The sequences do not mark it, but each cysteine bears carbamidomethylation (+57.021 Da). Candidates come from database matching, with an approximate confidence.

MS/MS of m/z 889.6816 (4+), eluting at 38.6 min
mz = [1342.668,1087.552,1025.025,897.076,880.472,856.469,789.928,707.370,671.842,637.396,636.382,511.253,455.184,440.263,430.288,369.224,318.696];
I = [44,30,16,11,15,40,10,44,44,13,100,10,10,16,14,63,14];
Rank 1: GSSTASASAGQVSNSQSPPSGATPVPSAGSSGYPVAPPR
How sure: uncertain
Measured neutral mass: 3554.697 Da
Fragment annotation:
318.696  y6(2+)
369.224  y3
440.263  y4
511.253  int PPSGAT
636.382  y6
671.842  y14(2+)
856.469  y8
1025.025  y22(2+)
1087.552  y11
1342.668  y14

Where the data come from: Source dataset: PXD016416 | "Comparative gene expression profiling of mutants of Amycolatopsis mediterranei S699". Sampled organism(s): Amycolatopsis mediterranei S699. The sample: material: cells. Cleaved with trypsin. Measurements were performed with Q Exactive as the instrument.